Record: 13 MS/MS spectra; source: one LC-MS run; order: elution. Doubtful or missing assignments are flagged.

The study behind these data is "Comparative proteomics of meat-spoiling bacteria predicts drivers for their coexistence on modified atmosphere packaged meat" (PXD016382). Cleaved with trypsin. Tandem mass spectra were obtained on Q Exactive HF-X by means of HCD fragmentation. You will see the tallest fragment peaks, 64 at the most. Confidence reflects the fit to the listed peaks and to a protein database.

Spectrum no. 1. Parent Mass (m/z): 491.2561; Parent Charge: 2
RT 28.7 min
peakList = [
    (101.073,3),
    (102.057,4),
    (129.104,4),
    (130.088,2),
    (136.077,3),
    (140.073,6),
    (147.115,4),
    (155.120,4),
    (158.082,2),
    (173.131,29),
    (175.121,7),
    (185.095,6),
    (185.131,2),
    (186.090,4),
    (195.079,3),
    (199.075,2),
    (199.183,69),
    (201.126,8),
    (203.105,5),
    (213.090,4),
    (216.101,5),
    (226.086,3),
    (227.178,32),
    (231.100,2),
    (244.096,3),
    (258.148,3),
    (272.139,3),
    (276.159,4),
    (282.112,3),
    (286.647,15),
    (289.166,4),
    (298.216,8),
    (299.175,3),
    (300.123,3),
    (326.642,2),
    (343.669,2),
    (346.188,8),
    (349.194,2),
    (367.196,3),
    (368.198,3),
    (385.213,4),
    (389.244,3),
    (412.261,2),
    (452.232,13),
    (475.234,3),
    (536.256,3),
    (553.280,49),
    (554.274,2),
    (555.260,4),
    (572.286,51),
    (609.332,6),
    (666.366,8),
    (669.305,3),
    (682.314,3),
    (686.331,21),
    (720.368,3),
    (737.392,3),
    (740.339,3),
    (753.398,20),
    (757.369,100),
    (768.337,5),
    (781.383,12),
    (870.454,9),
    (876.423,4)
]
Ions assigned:
* 147.115 = y1
* 276.159 = y2
* 682.314 = y5
* 781.383 = y6
* 201.126 = b2
* 129.104 = y1-H2O
* 130.088 = y1-NH3
* 258.148 = y2-H2O
* 173.131 = a2
* 102.057 = immonium E
* 136.077 = immonium Y
ID: TVVENYEK [0.90]
Modifications: none
Explained intensity: 12%
Cleavages seen: 4 of 7
Taxon: Carnobacterium maltaromaticum
Order not shown by the fragments: T1-V2, E4-Y6

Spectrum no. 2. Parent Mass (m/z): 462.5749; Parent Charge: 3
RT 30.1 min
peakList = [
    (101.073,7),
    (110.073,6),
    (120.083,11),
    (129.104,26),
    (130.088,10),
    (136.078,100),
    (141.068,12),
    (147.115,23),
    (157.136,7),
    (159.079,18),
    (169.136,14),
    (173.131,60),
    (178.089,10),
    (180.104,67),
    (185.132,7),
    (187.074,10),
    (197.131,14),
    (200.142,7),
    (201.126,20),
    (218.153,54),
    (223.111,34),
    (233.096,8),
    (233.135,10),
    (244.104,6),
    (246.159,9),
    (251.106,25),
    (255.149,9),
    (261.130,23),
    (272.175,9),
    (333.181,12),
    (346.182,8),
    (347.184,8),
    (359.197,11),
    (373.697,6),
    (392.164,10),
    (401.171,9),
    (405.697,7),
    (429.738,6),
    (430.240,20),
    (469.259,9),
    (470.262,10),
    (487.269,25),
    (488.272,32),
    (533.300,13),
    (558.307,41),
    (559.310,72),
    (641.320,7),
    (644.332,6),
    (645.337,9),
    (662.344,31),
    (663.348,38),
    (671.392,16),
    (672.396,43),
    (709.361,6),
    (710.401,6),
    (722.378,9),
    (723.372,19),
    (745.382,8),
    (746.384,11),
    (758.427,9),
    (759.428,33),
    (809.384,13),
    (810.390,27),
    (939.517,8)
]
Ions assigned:
* 147.115 = y1
* 469.259 = y4
* 710.401 = y6
* 939.517 = y9
* 470.262 = y9(2+)
* 187.074 = b2
* 129.104 = y1-H2O
* 130.088 = y1-NH3
* 159.079 = a2
* 101.073 = immonium Q
* 110.073 = immonium H
ID: GEM[Oxidation]ISAAIQHQGK [0.70]; else IFMSMLEVTEGK picked at isotope +1 [0.05]; else anything else [0.25]
The evidence is split between these peptides.
Another precursor seems to contribute: LM[Oxidation]ESLDAK (2+, m/z 461.74): y2 218.153, b2 261.130, y3 333.181, y5 533.300, y6 662.344, y7 809.384

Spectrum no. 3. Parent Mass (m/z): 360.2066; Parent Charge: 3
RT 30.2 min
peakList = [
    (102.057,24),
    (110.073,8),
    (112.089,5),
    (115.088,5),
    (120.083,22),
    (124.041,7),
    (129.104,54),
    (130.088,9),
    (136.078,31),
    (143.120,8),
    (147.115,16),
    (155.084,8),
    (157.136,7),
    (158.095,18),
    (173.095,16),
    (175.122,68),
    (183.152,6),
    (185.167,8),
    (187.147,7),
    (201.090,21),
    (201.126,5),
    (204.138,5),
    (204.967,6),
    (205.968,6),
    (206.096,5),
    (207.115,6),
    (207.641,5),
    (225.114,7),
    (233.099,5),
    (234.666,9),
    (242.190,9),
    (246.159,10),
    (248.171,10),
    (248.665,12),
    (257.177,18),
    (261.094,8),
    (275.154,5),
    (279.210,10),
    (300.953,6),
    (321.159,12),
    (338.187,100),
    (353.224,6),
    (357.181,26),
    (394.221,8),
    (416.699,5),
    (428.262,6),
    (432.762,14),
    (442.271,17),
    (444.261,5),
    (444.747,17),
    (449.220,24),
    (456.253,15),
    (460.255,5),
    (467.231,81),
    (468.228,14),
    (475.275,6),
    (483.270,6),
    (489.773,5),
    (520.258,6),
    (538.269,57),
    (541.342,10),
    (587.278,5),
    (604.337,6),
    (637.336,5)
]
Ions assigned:
* 175.122 = y1
* 338.187 = y2
* 467.231 = y3
* 538.269 = y4
* 637.336 = y5
* 242.190 = b2
* 442.271 = b4
* 541.342 = b5
* 158.095 = y1-NH3
* 321.159 = y2-NH3
* 449.220 = y3-H2O
* 225.114 = y3-H2O(2+)
* 520.258 = y4-H2O
* 173.095 = int(AE-CO)
* 201.090 = int(AE)
* 102.057 = immonium E
* 112.089 = immonium R-NH3
* 136.078 = immonium Y
ID: LKAEVAEYR [0.98]
Modifications: none
Explained intensity: 54%
Cleavages seen: 6 of 8
Taxon: Carnobacterium maltaromaticum
Order not shown by the fragments: L1-K2, A3-E4

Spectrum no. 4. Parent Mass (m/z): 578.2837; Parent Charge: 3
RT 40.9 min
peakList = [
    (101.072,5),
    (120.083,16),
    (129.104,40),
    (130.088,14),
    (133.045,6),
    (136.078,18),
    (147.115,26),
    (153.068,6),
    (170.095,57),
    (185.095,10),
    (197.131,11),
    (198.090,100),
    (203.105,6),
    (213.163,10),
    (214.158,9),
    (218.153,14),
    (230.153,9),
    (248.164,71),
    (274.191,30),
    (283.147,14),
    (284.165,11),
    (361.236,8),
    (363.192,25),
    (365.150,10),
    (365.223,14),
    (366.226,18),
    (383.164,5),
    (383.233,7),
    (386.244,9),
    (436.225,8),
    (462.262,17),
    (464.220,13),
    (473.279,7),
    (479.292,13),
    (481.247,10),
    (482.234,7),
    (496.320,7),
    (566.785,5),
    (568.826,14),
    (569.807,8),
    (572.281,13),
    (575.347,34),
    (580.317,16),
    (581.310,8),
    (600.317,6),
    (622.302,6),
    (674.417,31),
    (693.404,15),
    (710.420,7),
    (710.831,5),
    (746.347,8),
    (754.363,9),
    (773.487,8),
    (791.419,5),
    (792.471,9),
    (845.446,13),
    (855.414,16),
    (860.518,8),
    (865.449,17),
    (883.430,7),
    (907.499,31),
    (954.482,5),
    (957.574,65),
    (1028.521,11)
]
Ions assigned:
* 147.115 = y1
* 218.153 = y2
* 386.244 = y4
* 473.279 = y5
* 566.785 = y10(2+)
* 710.831 = y12(2+)
* 746.347 = y13(2+)
* 129.104 = y1-H2O
* 130.088 = y1-NH3
* 622.302 = y11-NH3(2+)
* 101.072 = a1
* 214.158 = a2
* 572.281 = p-H2O(3+)
* 133.045 = immonium C(cam)
* 136.078 = immonium Y
ID: QLAC[Carbamidomethyl]QYMDHLSPAAK [0.90]
Modifications: carbamidomethylation on C4
Explained intensity: 18%
Cleavages seen: 7 of 14
Taxon: Carnobacterium maltaromaticum
Order not shown by the fragments: Q1-L2, C4-Q5, Y6-L10, P12-A13

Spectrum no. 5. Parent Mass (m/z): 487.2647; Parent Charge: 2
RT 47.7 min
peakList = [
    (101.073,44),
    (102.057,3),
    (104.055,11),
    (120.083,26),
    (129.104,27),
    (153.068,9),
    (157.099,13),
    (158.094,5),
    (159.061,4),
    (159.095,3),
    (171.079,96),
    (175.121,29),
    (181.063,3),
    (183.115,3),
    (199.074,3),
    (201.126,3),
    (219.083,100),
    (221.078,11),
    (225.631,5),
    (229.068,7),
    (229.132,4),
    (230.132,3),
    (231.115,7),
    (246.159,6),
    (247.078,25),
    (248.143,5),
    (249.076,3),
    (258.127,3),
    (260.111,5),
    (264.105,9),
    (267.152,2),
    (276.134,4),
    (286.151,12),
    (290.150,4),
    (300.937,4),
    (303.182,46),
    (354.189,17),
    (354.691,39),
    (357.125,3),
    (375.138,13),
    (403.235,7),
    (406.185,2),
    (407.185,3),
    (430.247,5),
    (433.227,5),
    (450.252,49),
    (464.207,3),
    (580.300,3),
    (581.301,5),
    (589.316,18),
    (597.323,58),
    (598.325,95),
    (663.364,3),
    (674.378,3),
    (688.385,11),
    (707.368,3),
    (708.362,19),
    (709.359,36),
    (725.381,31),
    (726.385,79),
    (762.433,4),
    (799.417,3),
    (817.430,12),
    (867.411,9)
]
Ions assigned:
* 175.121 = y1
* 290.150 = y2
* 403.235 = y3
* 589.316 = y4
* 688.385 = y5
* 817.430 = y6
* 157.099 = b2
* 158.094 = y1-NH3
* 799.417 = y6-H2O
* 129.104 = a2
* 102.057 = immonium E
* 159.095 = immonium W
ID: GVEVWLDR [0.90]
Modifications: none
Explained intensity: 12%
Cleavages seen: 6 of 7
Taxon: Carnobacterium maltaromaticum
Order not shown by the fragments: G1-V2
Another precursor seems to contribute: DMQFFGAR (2+, m/z 486.23): y2 246.159, b2 247.078, y3 303.182, b3 375.138, y4 450.252, y5 597.323, y6 725.381

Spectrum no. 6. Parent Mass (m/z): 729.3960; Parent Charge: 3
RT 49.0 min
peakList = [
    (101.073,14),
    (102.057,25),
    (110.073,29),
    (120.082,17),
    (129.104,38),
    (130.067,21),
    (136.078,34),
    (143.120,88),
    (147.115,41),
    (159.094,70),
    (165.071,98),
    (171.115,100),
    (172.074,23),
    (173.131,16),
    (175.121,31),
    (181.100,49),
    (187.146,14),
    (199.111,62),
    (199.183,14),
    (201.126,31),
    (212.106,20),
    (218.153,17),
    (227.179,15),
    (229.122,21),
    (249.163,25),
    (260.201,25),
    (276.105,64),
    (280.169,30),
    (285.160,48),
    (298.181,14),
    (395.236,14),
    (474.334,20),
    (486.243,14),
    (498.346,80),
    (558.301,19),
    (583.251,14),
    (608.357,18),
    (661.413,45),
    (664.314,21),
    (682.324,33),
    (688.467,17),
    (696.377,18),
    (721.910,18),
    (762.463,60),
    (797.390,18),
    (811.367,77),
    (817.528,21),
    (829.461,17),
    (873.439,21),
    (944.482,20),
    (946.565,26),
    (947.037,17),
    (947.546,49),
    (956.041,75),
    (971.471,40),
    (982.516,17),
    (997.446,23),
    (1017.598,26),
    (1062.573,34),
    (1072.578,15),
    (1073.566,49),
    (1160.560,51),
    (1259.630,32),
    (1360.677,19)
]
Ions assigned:
* 147.115 = y1
* 260.201 = y2
* 187.146 = y3(2+)
* 474.334 = y4
* 688.467 = y6
* 946.565 = y8
* 1017.598 = y9
* 608.357 = y11(2+)
* 956.041 = y17(2+)
* 276.105 = b2
* 971.471 = b8
* 486.243 = b8(2+)
* 129.104 = y1-H2O
* 947.037 = y17-H2O(2+)
* 212.106 = b2-CH4SO
* 101.073 = immonium Q
* 102.057 = immonium E
ID: M[Oxidation]QPVRVDEPTAEETITILK [0.90]
Modifications: oxidation on M1
Explained intensity: 23%
Cleavages seen: 9 of 18
Taxon: Carnobacterium maltaromaticum
Order not shown by the fragments: M1-Q2, P3-E8, P9-T10, T14-I15

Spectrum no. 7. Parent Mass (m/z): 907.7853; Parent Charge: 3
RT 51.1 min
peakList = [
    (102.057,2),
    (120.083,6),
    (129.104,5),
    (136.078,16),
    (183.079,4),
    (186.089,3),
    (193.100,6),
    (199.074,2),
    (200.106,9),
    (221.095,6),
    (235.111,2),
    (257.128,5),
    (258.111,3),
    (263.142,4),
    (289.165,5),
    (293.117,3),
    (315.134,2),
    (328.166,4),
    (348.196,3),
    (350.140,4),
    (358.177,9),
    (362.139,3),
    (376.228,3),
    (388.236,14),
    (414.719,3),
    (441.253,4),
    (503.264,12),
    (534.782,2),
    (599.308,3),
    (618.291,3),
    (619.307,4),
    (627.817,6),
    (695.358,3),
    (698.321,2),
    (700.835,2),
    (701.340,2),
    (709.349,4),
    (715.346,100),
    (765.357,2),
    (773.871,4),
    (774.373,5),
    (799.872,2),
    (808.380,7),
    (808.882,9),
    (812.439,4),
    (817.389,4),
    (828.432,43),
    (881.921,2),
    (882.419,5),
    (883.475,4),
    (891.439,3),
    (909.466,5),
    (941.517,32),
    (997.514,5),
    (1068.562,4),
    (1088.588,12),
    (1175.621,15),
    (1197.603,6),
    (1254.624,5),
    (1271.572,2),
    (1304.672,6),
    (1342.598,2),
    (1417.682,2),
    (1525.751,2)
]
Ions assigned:
* 289.165 = y3
* 388.236 = y4
* 503.264 = y5
* 618.291 = y6
* 715.346 = y7
* 358.177 = y7(2+)
* 828.432 = y8
* 414.719 = y8(2+)
* 941.517 = y9
* 1088.588 = y10
* 1175.621 = y11
* 1304.672 = y12
* 200.106 = b2
* 257.128 = b3
* 328.166 = b4
* 441.253 = b5
* 812.439 = b8
* 883.475 = b9
* 997.514 = b10
* 1068.562 = b11
* 534.782 = b11(2+)
* 1197.603 = b12
* 599.308 = b12(2+)
* 1254.624 = b13
* 627.817 = b13(2+)
* 1417.682 = b14
* 709.349 = b14(2+)
* 773.871 = b15(2+)
* 817.389 = b16(2+)
* 698.321 = y7-NH3
* 183.079 = b2-NH3
* 619.307 = b13-NH3(2+)
* 700.835 = b14-NH3(2+)
* 765.357 = b15-NH3(2+)
* 808.380 = b16-H2O(2+)
* 808.882 = b16-NH3(2+)
* 881.921 = b17-H2O(2+)
* 186.089 = int(QG)
* 193.100 = int(GY-CO)
* 221.095 = int(GY)
* 235.111 = int(SF)
* 258.111 = int(AEG)
* 293.117 = int(YE)
* 315.134 = int(NEA)
* 348.196 = int(SFI)
* 350.140 = int(EGY)
* 102.057 = immonium E
* 120.083 = immonium F
* 136.078 = immonium Y
* 701.340 = b14-NH3(2+)+i
* 774.373 = b15(2+)+i
* 882.419 = b17-H2O(2+)+i
ID: AQGALKNEANAEGYESFIIPDDVGGR [0.99]
Modifications: none
Explained intensity: 92%
Cleavages seen: 20 of 25
Taxon: Carnobacterium maltaromaticum
Order not shown by the fragments: A1-Q2, K6-E8, G24-R26

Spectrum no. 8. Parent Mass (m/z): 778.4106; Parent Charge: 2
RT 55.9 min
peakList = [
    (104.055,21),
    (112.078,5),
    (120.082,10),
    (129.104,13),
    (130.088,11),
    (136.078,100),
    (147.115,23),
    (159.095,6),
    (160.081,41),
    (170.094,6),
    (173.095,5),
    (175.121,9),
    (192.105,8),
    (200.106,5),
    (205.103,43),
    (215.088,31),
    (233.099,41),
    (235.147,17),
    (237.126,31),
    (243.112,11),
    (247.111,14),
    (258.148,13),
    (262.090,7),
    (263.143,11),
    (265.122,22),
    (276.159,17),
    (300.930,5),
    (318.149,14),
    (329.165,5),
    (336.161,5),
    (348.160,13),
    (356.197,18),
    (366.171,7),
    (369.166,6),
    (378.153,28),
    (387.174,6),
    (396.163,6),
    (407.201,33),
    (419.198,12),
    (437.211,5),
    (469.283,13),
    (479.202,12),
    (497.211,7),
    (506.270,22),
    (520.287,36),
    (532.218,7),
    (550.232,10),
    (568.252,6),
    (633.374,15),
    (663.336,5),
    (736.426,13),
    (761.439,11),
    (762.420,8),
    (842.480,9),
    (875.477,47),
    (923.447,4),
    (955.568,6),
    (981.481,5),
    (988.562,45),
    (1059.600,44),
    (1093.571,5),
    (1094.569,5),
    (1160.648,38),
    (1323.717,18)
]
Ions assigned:
* 147.115 = y1
* 276.159 = y2
* 407.201 = y3
* 520.287 = y4
* 633.374 = y5
* 761.439 = y6
* 875.477 = y7
* 988.562 = y8
* 1059.600 = y9
* 1160.648 = y10
* 1323.717 = y11
* 233.099 = b2
* 396.163 = b3
* 497.211 = b4
* 568.252 = b5
* 923.447 = b8
* 129.104 = y1-H2O
* 130.088 = y1-NH3
* 258.148 = y2-H2O
* 215.088 = b2-H2O
* 378.153 = b3-H2O
* 479.202 = b4-H2O
* 205.103 = a2
* 173.095 = int(TA)
* 237.126 = int(TY-CO)
* 243.112 = int(NQ)
* 247.111 = int(TY-H2O)
* 265.122 = int(TY)
* 318.149 = int(YTA-H2O)
* 336.161 = int(YTA)
* 348.160 = int(TYT-H2O)
* 356.197 = int(INQ)
* 366.171 = int(TYT)
* 437.211 = int(TYTA)
* 469.283 = int(INQI)
* 104.055 = immonium M
* 136.078 = immonium Y
ID: MTYTAINQILMEK [0.99]
Modifications: none
Explained intensity: 76%
Cleavages seen: 11 of 12
Taxon: Carnobacterium maltaromaticum
Order not shown by the fragments: M1-T2

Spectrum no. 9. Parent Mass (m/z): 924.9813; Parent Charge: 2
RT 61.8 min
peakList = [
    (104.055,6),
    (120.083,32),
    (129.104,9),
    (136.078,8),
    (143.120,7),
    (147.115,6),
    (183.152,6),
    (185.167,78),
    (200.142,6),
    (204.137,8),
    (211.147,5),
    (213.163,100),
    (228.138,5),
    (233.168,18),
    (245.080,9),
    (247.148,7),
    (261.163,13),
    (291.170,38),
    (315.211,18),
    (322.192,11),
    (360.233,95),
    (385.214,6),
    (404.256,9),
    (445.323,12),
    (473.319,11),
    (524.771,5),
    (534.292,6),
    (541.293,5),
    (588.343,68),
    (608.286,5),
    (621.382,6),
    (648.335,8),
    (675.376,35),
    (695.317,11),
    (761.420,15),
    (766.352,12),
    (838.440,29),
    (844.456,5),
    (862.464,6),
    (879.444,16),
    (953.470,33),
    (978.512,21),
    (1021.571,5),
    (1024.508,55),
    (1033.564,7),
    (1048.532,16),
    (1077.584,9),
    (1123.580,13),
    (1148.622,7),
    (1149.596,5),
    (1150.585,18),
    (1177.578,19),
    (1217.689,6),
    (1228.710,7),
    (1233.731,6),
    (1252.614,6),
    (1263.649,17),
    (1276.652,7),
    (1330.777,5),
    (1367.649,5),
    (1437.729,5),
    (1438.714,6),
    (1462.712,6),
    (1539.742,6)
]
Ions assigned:
* 322.192 = y2
* 608.286 = y5
* 695.317 = y6
* 766.352 = y7
* 879.444 = y8
* 978.512 = y9
* 1077.584 = y10
* 1148.622 = y11
* 1263.649 = y12
* 143.120 = a2
* 104.055 = immonium M
* 120.083 = immonium F
ID: GIMNGIDAVVLASGNDFR [0.99]
Modifications: none
Explained intensity: 15%
Cleavages seen: 9 of 17
Taxon: Carnobacterium maltaromaticum
Order not shown by the fragments: G1-I6, G14-D16, F17-R18

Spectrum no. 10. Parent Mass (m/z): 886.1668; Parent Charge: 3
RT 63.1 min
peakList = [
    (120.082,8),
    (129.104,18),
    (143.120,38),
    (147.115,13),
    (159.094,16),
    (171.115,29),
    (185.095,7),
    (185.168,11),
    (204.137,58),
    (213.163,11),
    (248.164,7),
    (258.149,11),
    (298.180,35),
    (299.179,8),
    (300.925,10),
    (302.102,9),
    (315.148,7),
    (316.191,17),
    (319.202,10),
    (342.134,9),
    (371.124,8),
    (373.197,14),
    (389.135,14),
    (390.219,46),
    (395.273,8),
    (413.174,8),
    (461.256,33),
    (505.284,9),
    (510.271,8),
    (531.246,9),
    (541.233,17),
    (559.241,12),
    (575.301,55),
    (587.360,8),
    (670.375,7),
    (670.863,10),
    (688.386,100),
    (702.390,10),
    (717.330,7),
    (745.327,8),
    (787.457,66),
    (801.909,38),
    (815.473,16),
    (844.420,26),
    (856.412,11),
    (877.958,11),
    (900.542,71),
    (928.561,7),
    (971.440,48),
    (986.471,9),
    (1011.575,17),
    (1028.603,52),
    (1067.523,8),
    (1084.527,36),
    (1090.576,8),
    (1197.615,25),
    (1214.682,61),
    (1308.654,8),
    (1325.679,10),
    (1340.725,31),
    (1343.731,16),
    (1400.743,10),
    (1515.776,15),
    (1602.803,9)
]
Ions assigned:
* 587.360 = y5
* 702.390 = y6
* 815.473 = y7
* 928.561 = y8
* 1340.725 = y12
* 670.863 = y12(2+)
* 510.271 = b9(2+)
* 1090.576 = b10
ID: AMKYPIVTDAILPDEAILDAELVR [0.90]
Modifications: none
Explained intensity: 7%
Cleavages seen: 7 of 23
Taxon: Carnobacterium maltaromaticum
Order not shown by the fragments: A1-D9, P13-A16, A20-R24

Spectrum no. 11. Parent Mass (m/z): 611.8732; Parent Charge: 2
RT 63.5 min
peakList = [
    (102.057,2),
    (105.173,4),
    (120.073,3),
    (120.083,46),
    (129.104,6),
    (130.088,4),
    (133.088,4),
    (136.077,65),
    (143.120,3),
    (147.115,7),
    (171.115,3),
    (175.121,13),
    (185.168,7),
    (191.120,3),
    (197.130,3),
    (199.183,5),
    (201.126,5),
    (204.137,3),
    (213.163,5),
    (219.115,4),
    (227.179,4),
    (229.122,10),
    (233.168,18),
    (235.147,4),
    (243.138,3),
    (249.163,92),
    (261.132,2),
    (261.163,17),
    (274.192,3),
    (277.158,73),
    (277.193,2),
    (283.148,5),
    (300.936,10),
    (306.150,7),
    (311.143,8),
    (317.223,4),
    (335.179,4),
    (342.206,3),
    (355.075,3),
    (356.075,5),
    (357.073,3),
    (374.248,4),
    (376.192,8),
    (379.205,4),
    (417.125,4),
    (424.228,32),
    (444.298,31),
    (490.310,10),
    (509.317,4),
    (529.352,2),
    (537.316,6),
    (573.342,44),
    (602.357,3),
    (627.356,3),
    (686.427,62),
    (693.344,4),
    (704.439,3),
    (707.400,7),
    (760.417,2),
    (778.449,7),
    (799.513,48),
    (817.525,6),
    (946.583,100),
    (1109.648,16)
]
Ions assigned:
* 175.121 = y1
* 274.192 = y2
* 444.298 = y4
* 573.342 = y5
* 686.427 = y6
* 799.513 = y7
* 946.583 = y8
* 1109.648 = y9
* 277.158 = b2
* 424.228 = b3
* 537.316 = b4
* 249.163 = a2
* 509.317 = a4
* 143.120 = int(GL-CO)
* 171.115 = int(GL)
* 185.168 = int(LV-CO)
* 199.183 = int(LI-CO)
* 213.163 = int(LV)
* 227.179 = int(LI)
* 233.168 = int(FL-CO)
* 243.138 = int(IE)
* 261.163 = int(FL)
* 283.148 = int(YF-CO)
* 311.143 = int(YF)
* 374.248 = int(FLI)
* 102.057 = immonium E
* 120.083 = immonium F
* 136.077 = immonium Y
ID: IYFLIEGLVR [0.99]
Modifications: none
Explained intensity: 81%
Cleavages seen: 8 of 9
Taxon: Carnobacterium maltaromaticum
Order not shown by the fragments: G7-L8

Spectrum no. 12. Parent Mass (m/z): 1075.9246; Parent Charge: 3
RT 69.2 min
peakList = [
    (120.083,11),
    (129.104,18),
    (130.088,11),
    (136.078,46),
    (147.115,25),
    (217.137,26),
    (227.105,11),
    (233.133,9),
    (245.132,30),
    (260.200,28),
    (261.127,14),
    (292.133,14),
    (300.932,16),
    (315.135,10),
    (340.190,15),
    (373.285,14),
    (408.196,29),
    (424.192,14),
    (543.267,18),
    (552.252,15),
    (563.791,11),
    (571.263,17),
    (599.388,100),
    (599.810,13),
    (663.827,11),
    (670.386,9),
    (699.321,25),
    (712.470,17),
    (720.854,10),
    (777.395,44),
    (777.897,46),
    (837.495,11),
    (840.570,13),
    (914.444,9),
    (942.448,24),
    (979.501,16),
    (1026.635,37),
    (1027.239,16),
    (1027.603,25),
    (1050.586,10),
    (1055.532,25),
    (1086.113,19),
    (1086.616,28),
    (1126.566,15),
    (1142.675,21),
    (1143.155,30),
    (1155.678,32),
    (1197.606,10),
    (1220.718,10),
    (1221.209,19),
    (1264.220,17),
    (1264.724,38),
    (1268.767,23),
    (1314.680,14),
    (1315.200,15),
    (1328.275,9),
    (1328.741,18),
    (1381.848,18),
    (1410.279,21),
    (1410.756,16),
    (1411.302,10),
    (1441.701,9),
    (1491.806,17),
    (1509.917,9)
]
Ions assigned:
* 147.115 = y1
* 260.200 = y2
* 373.285 = y3
* 599.388 = y5
* 712.470 = y6
* 840.570 = y7
* 1026.635 = y9
* 1155.678 = y10
* 1268.767 = y11
* 1381.848 = y12
* 1509.917 = y13
* 1050.586 = y18(2+)
* 1086.113 = y19(2+)
* 1220.718 = y22(2+)
* 1264.220 = y23(2+)
* 245.132 = b2
* 408.196 = b3
* 571.263 = b4
* 699.321 = b5
* 942.448 = b8
* 1055.532 = b9
* 1126.566 = b10
* 1197.606 = b11
* 129.104 = y1-H2O
* 130.088 = y1-NH3
* 217.137 = a2
* 543.267 = a4
* 227.105 = int(PE)
* 233.133 = int(PY-CO)
* 261.127 = int(PY)
* 292.133 = int(YQ)
* 315.135 = int(AEN)
* 340.190 = int(IPE)
* 424.192 = int(PYY)
* 552.252 = int(PYYQ)
* 120.083 = immonium F
* 136.078 = immonium Y
* 1086.616 = y19(2+)+i
* 1264.724 = y23(2+)+i
ID: FPYYQSGVIAAENLYQLIEGEKIPEIIK [0.85]; else PFYYQSGVIAAENLYQLIEGEKIPEIIK [0.15]
The order of two neighbouring residues is in doubt.
Modifications: none
Explained intensity: 66%
Cleavages seen: 20 of 27
Taxon: Carnobacterium maltaromaticum
Order not shown by the fragments: F1-P2, G7-V8, E12-Y15, G20-E21, P24-E25

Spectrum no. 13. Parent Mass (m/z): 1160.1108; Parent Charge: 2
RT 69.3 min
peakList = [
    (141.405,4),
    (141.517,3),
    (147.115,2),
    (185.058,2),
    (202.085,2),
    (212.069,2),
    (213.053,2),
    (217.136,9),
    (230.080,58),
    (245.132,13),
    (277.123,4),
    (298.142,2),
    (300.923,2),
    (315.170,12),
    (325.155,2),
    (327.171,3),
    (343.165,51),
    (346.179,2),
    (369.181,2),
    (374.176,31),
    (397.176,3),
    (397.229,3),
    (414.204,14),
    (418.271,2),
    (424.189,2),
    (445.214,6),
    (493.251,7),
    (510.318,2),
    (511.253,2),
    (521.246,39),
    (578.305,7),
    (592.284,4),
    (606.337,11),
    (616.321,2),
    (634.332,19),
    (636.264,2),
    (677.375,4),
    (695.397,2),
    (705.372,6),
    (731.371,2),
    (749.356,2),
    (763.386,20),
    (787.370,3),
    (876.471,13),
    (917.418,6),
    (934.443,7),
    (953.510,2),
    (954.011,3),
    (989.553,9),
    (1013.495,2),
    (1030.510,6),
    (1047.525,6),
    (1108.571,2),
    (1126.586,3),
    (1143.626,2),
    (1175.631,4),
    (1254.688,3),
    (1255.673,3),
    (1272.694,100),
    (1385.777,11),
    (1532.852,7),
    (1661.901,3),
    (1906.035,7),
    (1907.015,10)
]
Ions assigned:
* 147.115 = y1
* 418.271 = y4
* 578.305 = y5
* 763.386 = y7
* 876.471 = y8
* 989.553 = y9
* 1175.631 = y10
* 1272.694 = y11
* 1385.777 = y12
* 1532.852 = y13
* 1661.901 = y14
* 953.510 = y16(2+)
* 230.080 = b2
* 343.165 = b3
* 414.204 = b4
* 511.253 = b5
* 787.370 = b7
* 934.443 = b8
* 1047.525 = b9
* 1254.688 = y11-H2O
* 1255.673 = y11-NH3
* 212.069 = b2-H2O
* 213.053 = b2-NH3
* 325.155 = b3-H2O
* 397.176 = b4-NH3
* 493.251 = b5-H2O
* 917.418 = b8-NH3
* 1030.510 = b9-NH3
* 202.085 = a2
* 315.170 = a3
* 217.136 = int(PF-CO)
* 245.132 = int(PF)
* 277.123 = int(FE)
* 374.176 = int(PFE)
* 397.229 = int(IPW)
* 424.189 = int(FEF)
* 445.214 = int(APFE)
* 521.246 = int(PFEF)
* 634.332 = int(PFEFI)
* 695.397 = int(PWLLGQ)
* 954.011 = y16(2+)+i
ID: DNIAPFEFIPWLLGQC[Carbamidomethyl]GTIK [0.99]
Modifications: carbamidomethylation on C16
Explained intensity: 86%
Cleavages seen: 15 of 19
Taxon: Carnobacterium maltaromaticum
Order not shown by the fragments: D1-N2, G14-Q15, G17-I19